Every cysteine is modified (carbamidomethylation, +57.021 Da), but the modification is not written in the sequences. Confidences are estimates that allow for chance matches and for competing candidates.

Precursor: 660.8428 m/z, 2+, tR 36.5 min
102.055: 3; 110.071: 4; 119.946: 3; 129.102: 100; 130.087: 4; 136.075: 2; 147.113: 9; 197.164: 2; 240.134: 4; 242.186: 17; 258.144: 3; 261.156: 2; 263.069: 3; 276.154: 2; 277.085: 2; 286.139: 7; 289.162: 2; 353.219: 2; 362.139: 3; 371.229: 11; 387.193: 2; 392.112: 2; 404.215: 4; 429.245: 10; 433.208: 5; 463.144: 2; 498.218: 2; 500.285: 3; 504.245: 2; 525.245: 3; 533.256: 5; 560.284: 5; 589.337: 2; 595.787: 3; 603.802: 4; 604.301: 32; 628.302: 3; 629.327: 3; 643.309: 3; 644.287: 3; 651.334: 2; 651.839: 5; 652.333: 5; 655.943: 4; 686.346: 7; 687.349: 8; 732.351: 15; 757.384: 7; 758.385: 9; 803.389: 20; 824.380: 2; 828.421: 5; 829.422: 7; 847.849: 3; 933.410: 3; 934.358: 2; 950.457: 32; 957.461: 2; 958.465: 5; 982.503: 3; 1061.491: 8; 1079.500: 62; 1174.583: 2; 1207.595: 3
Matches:
1. IKEFAAQEQEK - 99%
PTMs: none; Elemental formula: C58H93N15O20; Bonds covered: 9 of 10; Measured neutral mass: 1319.671 Da; Residues the ladder does not order: A6-Q7
Peak annotations: 102.06 = imm E, 129.10 = y1-H2O, 130.09 = y1-NH3, 147.11 = y1, 242.19 = b2, 258.14 = y2-H2O, 276.15 = y2, 353.22 = b3-H2O, 371.23 = b3, 404.22 = y3, 500.29 = b4-H2O, 533.26 = y4, 589.34 = b5, 595.79 = y10-NH3^2, 604.30 = y10^2, 643.31 = y5-H2O, 644.29 = y5-NH3, 651.84 = parent-H2O^2, 652.33 = parent-NH3^2, 732.35 = y6, 803.39 = y7, 950.46 = y8, 1061.49 = y9-H2O, 1079.50 = y9, 1174.58 = b10, 1207.60 = y10
Likely also present: VDM[+15.9949]EAAGEAPANK/2 at m/z 659.80, with 261.16 = y2, 362.14 = b3, 429.25 = y4, 629.33 = y6, 686.35 = y7, 757.38 = y8, 828.42 = y9, 957.46 = y10

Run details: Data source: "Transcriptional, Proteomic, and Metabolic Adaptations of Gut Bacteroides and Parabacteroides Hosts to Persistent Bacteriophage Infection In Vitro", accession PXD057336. Digestion protease: trypsin. Note that the data were acquired on Orbitrap Exploris 480 with HCD fragmentation.